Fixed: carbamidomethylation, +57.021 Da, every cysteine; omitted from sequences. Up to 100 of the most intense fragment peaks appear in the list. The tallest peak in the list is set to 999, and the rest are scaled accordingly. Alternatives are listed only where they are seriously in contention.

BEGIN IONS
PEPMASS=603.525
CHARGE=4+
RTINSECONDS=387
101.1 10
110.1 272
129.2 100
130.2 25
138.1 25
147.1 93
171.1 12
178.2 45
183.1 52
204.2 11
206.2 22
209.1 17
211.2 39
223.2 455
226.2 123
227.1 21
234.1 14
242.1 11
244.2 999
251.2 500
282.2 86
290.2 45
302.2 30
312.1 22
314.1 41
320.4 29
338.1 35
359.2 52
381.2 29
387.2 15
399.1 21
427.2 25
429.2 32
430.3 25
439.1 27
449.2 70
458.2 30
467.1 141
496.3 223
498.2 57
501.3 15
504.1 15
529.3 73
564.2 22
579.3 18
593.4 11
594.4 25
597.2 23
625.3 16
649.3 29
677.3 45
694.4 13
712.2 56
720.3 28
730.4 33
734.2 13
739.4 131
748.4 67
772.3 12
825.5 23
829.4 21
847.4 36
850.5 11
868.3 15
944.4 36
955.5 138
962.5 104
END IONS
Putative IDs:
1) SREDM[Oxidation]TEAEQIIFDHFSDPK | confident
Share of listed intensity explained: 37%; Precursor neutral mass: 2410.071 Da; Residues whose order the peaks leave open: S1-D4, M5-Q10, I11-D14, H15-S17, D18-P19
Peak annotations:
- 244.2: y2 or b2
- 110.1: imm H
- 226.2: b2-H2O or y2-H2O
- 962.5: y16^2+
- 129.2: y1-H2O
- 147.1: y1
- 359.2: y3
- 730.4: y6
- 429.2: y4-NH3
- 597.2: b10^2+

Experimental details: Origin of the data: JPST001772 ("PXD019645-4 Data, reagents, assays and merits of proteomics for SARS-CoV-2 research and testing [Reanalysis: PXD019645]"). Protease used: trypsin. Note that the instrument was Orbitrap Fusion Lumos. Fragment masses are of low resolution, good to about 0.5 m/z.